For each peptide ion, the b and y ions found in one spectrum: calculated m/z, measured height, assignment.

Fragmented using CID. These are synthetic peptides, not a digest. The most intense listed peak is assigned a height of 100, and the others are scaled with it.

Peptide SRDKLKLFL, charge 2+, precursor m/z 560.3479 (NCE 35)
<pre>
	244.1348/3 = b4 2+
	244.1404/3 = b2
	279.1703/14 = y2
	317.2203/1 = y5 2+
	359.1674/8 = b3
	364.7243/12 = b6 2+
	381.2678/1 = y6 2+
	392.2544/3 = y3
	421.2664/25 = b7 2+
	438.7813/12 = y7 2+
	487.2623/7 = b4
	494.8005/100 = b8 2+
	520.3494/7 = y4
	600.3464/5 = b5
	633.4334/2 = y5
	728.4413/27 = b6
	761.5284/5 = y6
	841.5254/18 = b7
	876.5553/6 = y7
	988.5938/2 = b8
</pre>

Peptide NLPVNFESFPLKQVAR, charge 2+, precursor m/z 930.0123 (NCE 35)
<pre>
	325.1870/1 = b3
	345.2245/1 = y3
	424.2554/1 = b4
	473.2831/5 = y4
	523.3113/1 = y9 2+
	538.2984/1 = b5
	601.3780/3 = y5
	661.3668/1 = y11 2+
	685.3668/3 = b6
	693.8745/1 = b12 2+
	714.4621/2 = y6
	718.3882/7 = y12 2+
	767.9225/1 = y13 2+
	811.5148/15 = y7
	814.4094/2 = b7
	816.4489/100 = y14 2+
	842.9565/1 = b15 2+
	872.9908/5 = y15 2+
	901.4414/4 = b8
	958.5833/5 = y8
	1045.6152/9 = y9
	1048.5098/2 = b9
	1145.5626/1 = b10
	1174.6578/8 = y10
	1258.6466/1 = b11
	1321.7263/4 = y11
	1386.7416/1 = b12
	1435.7692/4 = y12
	1514.8002/1 = b13
	1534.8376/1 = y13
	1613.8687/1 = b14
	1631.8904/3 = y14
	1684.9058/1 = b15
</pre>

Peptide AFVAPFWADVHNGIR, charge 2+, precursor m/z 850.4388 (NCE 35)
<pre>
	288.2030/1 = y2
	318.1812/22 = b3
	345.2245/5 = y3
	389.2183/12 = b4
	441.2330/3 = y8 2+
	459.2674/15 = y4
	486.2711/2 = b5
	534.2727/8 = y9 2+
	596.3263/26 = y5
	607.8069/3 = y10 2+
	621.3087/2 = b11 2+
	633.3395/7 = b6
	678.3302/3 = b12 2+
	691.8518/37 = y12 2+
	695.3947/26 = y6
	706.8409/5 = b13 2+
	763.3830/2 = b14 2+
	810.4217/34 = y7
	814.9202/13 = y14 2+
	819.4188/26 = b7
	881.4588/39 = y8
	890.4559/7 = b8
	1005.4828/7 = b9
	1067.5381/26 = y9
	1104.5513/7 = b10
	1214.6066/11 = y10
	1241.6102/9 = b11
	1311.6593/100 = y11
	1355.6531/4 = b12
	1382.6964/10 = y12
	1412.6746/1 = b13
	1481.7648/1 = y13
	1525.7587/7 = b14
</pre>

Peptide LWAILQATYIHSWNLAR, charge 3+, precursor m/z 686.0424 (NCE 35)
<pre>
	237.1452/1 = y4 2+
	246.1561/1 = y2
	300.1707/12 = b2
	330.1848/1 = y5 2+
	359.2401/1 = y3
	371.2078/8 = b3
	442.2303/3 = y7 2+
	473.2831/1 = y4
	484.2918/6 = b4
	498.7723/2 = y8 2+
	580.3040/14 = y9 2+
	597.3759/11 = b5
	630.8278/7 = y10 2+
	655.8664/4 = b11 2+
	666.3464/11 = y11 2+
	699.3824/1 = b12 2+
	725.4344/2 = b6
	730.3757/18 = y12 2+
	746.3944/3 = y6
	786.9177/33 = y13 2+
	792.4221/2 = b13 2+
	796.4716/3 = b7
	843.4597/23 = y14 2+
	849.4435/1 = b14 2+
	878.9783/100 = y15 2+
	883.4533/2 = y7
	897.5193/3 = b8
	905.9856/2 = b15 2+
	941.5042/1 = b16 2+
	972.0179/2 = y16 2+
	996.5374/1 = y8
	1060.5826/1 = b9
	1159.6007/1 = y9
	1173.6666/1 = b10
	1260.6484/1 = y10
	1331.6855/1 = y11
	1583.8369/1 = b13
</pre>

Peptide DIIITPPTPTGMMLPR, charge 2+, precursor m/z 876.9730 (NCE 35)
<pre>
	272.1717/15 = y2
	342.2024/12 = b3
	385.2558/7 = y3
	455.2864/16 = b4
	502.2568/6 = y9 2+
	516.2963/7 = y4
	550.7832/6 = y10 2+
	556.3341/45 = b5
	599.3096/100 = y11 2+
	647.3367/38 = y5
	649.8334/25 = y12 2+
	653.3868/8 = b6
	704.3582/15 = y6
	706.3754/25 = y13 2+
	750.4396/16 = b7
	762.9175/35 = y14 2+
	805.4059/28 = y7
	819.4595/93 = y15 2+
	851.4873/28 = b8
</pre>

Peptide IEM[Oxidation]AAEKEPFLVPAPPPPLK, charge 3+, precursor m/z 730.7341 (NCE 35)
<pre>
	243.1339/2 = b2
	260.1969/1 = y2
	276.1812/2 = y5 2+
	324.7076/9 = y6 2+
	357.2496/1 = y3
	360.2262/1 = y7 2+
	390.1693/1 = b3
	395.1942/1 = b7 2+
	408.7525/31 = y8 2+
	454.3024/2 = y4
	458.2867/7 = y9 2+
	461.2065/1 = b4
	508.2419/1 = b9 2+
	532.2436/2 = b5
	551.3552/4 = y5
	588.3630/2 = y11 2+
	636.8893/5 = y12 2+
	638.3181/15 = b11 2+
	648.4079/18 = y6
	661.2861/3 = b6
	687.8523/100 = b12 2+
	701.4106/4 = y13 2+
	719.4450/8 = y7
	736.3787/1 = b13 2+
	765.4581/2 = y14 2+
	771.8973/10 = b14 2+
	789.3811/1 = b7
	816.4978/79 = y8
	820.4236/2 = b15 2+
	829.9794/1 = y15 2+
	865.4980/1 = y16 2+
	901.0165/3 = y17 2+
	915.5662/8 = y9
	917.4764/3 = b17 2+
	918.4237/3 = b8
	974.5342/3 = y18 2+
	1015.4765/3 = b9
	1022.5448/3 = b19 2+
	1028.6503/1 = y10
	1162.5449/2 = b10
	1175.7188/1 = y11
	1272.7715/1 = y12
	1275.6289/2 = b11
	1374.6974/19 = b12
	1542.7872/1 = b14
</pre>

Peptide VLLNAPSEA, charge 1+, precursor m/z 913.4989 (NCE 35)
<pre>
	306.1296/2 = y3
	326.2438/1 = b3
	403.1823/100 = y4
	440.2867/3 = b4
	474.2195/28 = y5
	511.3239/66 = b5
	588.2624/25 = y6
	608.3766/5 = b6
	695.4086/7 = b7
	701.3464/32 = y7
	814.4305/2 = y8
	824.4512/65 = b8
</pre>

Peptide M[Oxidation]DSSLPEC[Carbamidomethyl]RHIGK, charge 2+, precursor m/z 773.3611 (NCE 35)
<pre>
	263.0696/4 = b2
	317.2183/2 = y3
	350.1017/6 = b3
	437.1337/1 = b4
	450.2294/1 = y7 2+
	454.2773/2 = y4
	498.7558/5 = y8 2+
	550.2177/5 = b5
	555.2979/3 = y9 2+
	610.3784/8 = y5
	615.2555/16 = b10 2+
	642.3299/100 = y11 2+
	647.2705/2 = b6
	671.7975/22 = b11 2+
	700.3083/15 = b12 2+
	776.3131/1 = b7
	899.4516/2 = y7
	936.3438/1 = b8
	996.5043/47 = y8
	1092.4448/3 = b9
	1109.5884/3 = y9
	1196.6205/1 = y10
	1229.5038/7 = b10
	1283.6525/1 = y11
	1342.5879/3 = b11
</pre>

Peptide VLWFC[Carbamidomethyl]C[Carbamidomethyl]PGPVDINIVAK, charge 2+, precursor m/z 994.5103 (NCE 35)
<pre>
	317.2183/6 = y3
	399.2391/4 = b3
	430.3024/3 = y4
	544.3453/8 = y5
	546.3075/5 = b4
	641.8448/3 = y12 2+
	657.4294/6 = y6
	706.3381/9 = b5
	721.8602/6 = y13 2+
	772.4564/19 = y7
	795.3943/14 = y14 2+
	866.3688/32 = b6
	871.5247/1 = y8
	888.4340/58 = y15 2+
	944.9761/3 = y16 2+
	963.4216/5 = b7
	968.5775/16 = y9
	1020.4430/7 = b8
	1025.5990/10 = y10
	1117.4957/1 = b9
	1122.6517/100 = y11
	1216.5642/14 = b10
	1282.6824/29 = y12
	1331.5912/6 = b11
	1442.7130/21 = y13
	1444.6752/8 = b12
	1558.7181/4 = b13
	1589.7815/10 = y14
	1671.8021/13 = b14
	1770.8706/10 = b15
	1775.8607/1 = y15
	1841.9077/3 = b16
</pre>

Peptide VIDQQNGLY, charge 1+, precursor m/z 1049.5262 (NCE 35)
<pre>
	295.1652/1 = y2
	328.1867/1 = b3
	456.2453/3 = b4
	466.2296/1 = y4
	584.3038/14 = b5
	594.2882/10 = y5
	698.3468/12 = b6
	722.3468/11 = y6
	755.3682/20 = b7
	837.3737/10 = y7
	868.4523/100 = b8
	950.4578/1 = y8
</pre>

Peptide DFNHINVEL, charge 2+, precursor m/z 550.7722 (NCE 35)
<pre>
	261.1445/13 = y2
	263.1026/1 = b2
	314.1479/1 = b5 2+
	360.2129/7 = y3
	371.1694/1 = b6 2+
	377.1456/1 = b3
	420.7036/12 = b7 2+
	474.2558/2 = y4
	485.2249/100 = b8 2+
	493.2587/2 = y8 2+
	514.2045/2 = b4
	587.3399/1 = y5
	627.2885/5 = b5
	724.3988/2 = y6
	741.3315/12 = b6
	838.4418/2 = y7
	840.3999/57 = b7
	969.4424/48 = b8
	985.5101/1 = y8
</pre>

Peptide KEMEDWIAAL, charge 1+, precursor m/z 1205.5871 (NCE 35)
<pre>
	387.2602/1 = y4
	389.1853/1 = b3
	518.2279/4 = b4
	573.3395/1 = y5
	633.2549/16 = b5
	688.3665/1 = y6
	817.4091/4 = y7
	819.3342/14 = b6
	932.4182/64 = b7
	948.4495/1 = y8
	1003.4553/59 = b8
	1074.4924/100 = b9
	1077.4921/1 = y9
</pre>

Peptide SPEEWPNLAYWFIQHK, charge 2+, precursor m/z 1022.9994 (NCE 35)
<pre>
	284.1717/1 = y2
	314.1347/2 = b3
	412.2303/3 = y3
	443.1772/10 = b4
	525.3143/5 = y4
	603.3269/1 = y9 2+
	629.2566/19 = b5
	660.3484/1 = y10 2+
	672.3828/12 = y5
	708.8748/5 = y11 2+
	726.3093/2 = b6
	801.9144/20 = y12 2+
	840.3522/4 = b7
	858.4621/25 = y6
	866.4357/13 = y13 2+
	949.9467/2 = b15 2+
	953.4363/5 = b8
	979.4834/5 = y15 2+
	1021.5254/1 = y7
	1024.4734/1 = b9
	1092.5625/22 = y8
	1187.5367/6 = b10
	1205.6466/6 = y9
	1319.6896/7 = y10
	1373.6161/4 = b11
	1416.7423/100 = y11
	1520.6844/2 = b12
	1602.8217/12 = y12
	1633.7686/3 = b13
	1731.8641/3 = y13
	1761.8271/2 = b14
	1860.9067/1 = y14
	1898.8860/1 = b15
</pre>